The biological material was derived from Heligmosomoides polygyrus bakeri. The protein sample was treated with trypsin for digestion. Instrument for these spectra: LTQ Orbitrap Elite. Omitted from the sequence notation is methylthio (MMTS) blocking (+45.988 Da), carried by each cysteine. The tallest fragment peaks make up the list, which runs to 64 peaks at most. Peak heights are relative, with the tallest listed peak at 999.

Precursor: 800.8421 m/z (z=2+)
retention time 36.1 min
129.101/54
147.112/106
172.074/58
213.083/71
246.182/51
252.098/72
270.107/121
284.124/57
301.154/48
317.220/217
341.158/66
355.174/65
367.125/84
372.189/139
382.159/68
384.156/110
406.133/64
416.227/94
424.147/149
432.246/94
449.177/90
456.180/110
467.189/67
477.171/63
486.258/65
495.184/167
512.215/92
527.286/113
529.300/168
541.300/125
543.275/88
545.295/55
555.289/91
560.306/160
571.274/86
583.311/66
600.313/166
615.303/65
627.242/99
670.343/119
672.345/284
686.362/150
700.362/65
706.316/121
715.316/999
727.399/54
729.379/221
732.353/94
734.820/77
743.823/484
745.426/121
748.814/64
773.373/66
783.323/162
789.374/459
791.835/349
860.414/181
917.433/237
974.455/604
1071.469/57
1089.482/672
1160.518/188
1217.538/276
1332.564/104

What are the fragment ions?
y1+ (147.11), y3+ (317.22), y4+ (432.25), y6+ (560.31), y8+ (732.35), y9+ (789.37), y10+ (860.41), y11+ (917.43), y12+ (974.46), y13+ (1089.48), y14+ (1160.52), y15+ (1217.54), y16+ (1332.56), y17++ (715.32), y18++ (743.82), b2+ (172.07), b4+ (384.16), b6+ (512.22), b7+ (627.24), y1-H2O+ (129.10), y5-NH3+ (486.26), y6-NH3+ (543.28), y13-H2O+ (1071.47), y17-H2O++ (706.32), y18-H2O++ (734.82), b3-NH3+ (252.10), b4-NH3+ (367.13), b5-NH3+ (424.15), b6-NH3+ (495.18), precursor-H2O++ (791.84), internal-GPD (270.11)

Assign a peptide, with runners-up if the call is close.
NGPDGADGGAGGDGADGLK (99%)

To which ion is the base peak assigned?
The annotation at m/z 715.316 is y17++, which stands for the last 17 residues (PDGADGGAGGDGADGLK), charge 2+.

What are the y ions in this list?
y1, y3, y4, y6, y8, y9, y10, y11, y12, y13, y14, y15, y16, y17 and y18.